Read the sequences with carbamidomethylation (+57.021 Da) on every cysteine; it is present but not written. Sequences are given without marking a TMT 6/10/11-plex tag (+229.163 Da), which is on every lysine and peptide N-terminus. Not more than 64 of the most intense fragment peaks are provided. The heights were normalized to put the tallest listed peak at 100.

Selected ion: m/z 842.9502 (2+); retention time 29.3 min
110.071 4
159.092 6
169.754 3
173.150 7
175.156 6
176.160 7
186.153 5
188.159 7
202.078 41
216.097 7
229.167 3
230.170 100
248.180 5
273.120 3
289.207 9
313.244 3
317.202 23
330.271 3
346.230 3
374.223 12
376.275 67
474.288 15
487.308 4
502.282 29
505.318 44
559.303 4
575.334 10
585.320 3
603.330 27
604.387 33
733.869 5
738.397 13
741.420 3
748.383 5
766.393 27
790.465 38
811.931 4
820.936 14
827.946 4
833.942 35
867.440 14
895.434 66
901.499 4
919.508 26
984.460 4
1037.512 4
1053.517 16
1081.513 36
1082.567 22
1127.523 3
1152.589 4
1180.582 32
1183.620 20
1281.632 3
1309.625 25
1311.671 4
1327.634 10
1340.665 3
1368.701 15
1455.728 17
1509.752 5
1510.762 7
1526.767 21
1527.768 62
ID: SGQTYEWVEK, probability 99%
Modified residues: only the fixed ones | Formula: C71[13C]8H119N15[15N]2O23 | Matched intensity: 74% | Bonds covered: 9 of 9 | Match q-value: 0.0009 | Neutral mass: 1683.886 Da | Termini: one end was not made by the enzyme | Residues the ladder does not order: none
Marked peaks: 376.275 = y1, 505.318 = y2, 604.387 = y3, 790.465 = y4, 919.508 = y5, 1082.567 = y6, 1183.620 = y7, 1311.671 = y8, 1368.701 = y9, 317.202 = b1, 374.223 = b2, 502.282 = b3, 603.330 = b4, 766.393 = b5, 895.434 = b6, 1081.513 = b7, 1180.582 = b8, 1309.625 = b9, 487.308 = y2-H2O, 901.499 = y5-H2O, 585.320 = b4-H2O, 748.383 = b5-H2O, 289.207 = a1, 346.230 = a2, 474.288 = a3, 575.334 = a4, 738.397 = a5, 867.440 = a6, 1053.517 = a7, 1152.589 = a8, 1281.632 = a9, 833.942 = parent-H2O(2+), 159.092 = imm W, 230.170 = whole tag

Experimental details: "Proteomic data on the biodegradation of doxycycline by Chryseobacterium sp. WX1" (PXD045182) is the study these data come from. Derived from Chryseobacterium sp. P567. Recorded for this sample: strain: WX1; material: cells; time: 24 h; medium: doxycycline degradation medium. Peptides were produced with trypsin as the protease. MS instrument: Orbitrap Exploris 480 | fragmentation: HCD.